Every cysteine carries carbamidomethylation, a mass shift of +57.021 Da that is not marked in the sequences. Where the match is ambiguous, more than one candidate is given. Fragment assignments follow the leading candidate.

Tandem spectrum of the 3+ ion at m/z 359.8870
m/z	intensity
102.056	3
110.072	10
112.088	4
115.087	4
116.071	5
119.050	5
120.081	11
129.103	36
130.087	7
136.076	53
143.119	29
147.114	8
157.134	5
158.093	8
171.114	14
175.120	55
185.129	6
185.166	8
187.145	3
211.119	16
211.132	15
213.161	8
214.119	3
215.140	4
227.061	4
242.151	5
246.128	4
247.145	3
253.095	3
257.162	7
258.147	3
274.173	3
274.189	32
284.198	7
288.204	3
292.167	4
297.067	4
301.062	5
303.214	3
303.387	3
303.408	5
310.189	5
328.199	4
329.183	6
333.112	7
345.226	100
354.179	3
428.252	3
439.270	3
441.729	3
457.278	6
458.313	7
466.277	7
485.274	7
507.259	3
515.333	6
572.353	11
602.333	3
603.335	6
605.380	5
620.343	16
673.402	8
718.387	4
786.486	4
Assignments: y(3) (345.226) | y(1) (175.120) | immonium Y (136.076) | y(2) (274.189) | internal GL-CO (143.119) | b(6) (620.343) | internal GL (171.114) | y(6) (572.353) | y(7) (673.402) | y(1)-NH3 (158.093) | y(4) (458.313) | internal LAV (284.198) | y(2)-NH3 (257.162) | internal LA (185.129) | internal LTGG (329.183) | y(5) (515.333) | internal LA-CO (157.134) | internal GLA (242.151) | internal LT (215.140) | immonium R-NH3 (112.088) | y(8) (786.486) | y(3)-NH3 (328.199) | b(2) (292.167) | internal LT-CO (187.145) | b(6)-H2O (602.333)
Candidates:
#1 YKLTGGLAVR (confidence 99%)
Mass error: +4.6 ppm | Bonds covered: 8 of 9 | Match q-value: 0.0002 | Observed mass: 1076.639 Da | Stretches of unproven order: Y1-K2

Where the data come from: The specimen is from Drosophila melanogaster. The peptides come from proteins digested with trypsin. The fragmentation method was HCD.